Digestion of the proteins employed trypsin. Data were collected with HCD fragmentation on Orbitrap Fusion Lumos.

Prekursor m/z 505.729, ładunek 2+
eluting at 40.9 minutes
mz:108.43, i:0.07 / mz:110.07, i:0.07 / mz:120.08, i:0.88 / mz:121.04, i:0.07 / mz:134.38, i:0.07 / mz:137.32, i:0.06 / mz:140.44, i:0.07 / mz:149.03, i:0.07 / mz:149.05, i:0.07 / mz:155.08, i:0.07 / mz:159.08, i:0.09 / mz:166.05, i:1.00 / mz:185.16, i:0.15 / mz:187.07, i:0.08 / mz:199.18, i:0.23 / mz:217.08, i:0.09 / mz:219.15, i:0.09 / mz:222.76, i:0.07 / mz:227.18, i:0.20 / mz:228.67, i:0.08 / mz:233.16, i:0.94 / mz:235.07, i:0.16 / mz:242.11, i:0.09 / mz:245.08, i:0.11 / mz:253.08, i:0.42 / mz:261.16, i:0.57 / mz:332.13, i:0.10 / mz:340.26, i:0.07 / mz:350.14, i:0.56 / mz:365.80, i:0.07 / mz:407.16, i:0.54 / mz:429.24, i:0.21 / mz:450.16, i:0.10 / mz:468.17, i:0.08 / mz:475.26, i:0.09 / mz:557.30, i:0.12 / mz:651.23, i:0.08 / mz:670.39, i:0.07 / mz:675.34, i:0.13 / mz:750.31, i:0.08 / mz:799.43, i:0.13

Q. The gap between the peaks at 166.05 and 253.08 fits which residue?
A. gap=87.03; residue=serine (S); residue mass=87.03

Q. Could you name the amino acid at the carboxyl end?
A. Methionine (M).

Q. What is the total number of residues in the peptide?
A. The peptide is 9 residues long.

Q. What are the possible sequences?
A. IFVDEGPSM(+15.99)
ID confidence: 99%

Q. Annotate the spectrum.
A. 120.08 = F immonium, 155.08 = int. GP, 159.08 = int. EG-CO, 166.05 = y1, 187.07 = int. EG, 217.08 = int. DE-CO, 233.16 = a2, 235.07 = y2-H2O, 242.11 = int. GPS, 245.08 = int. DE, 253.08 = y2, 261.16 = b2, 332.13 = y3-H2O, 350.14 = y3, 407.16 = y4, 475.26 = b4, 651.23 = y6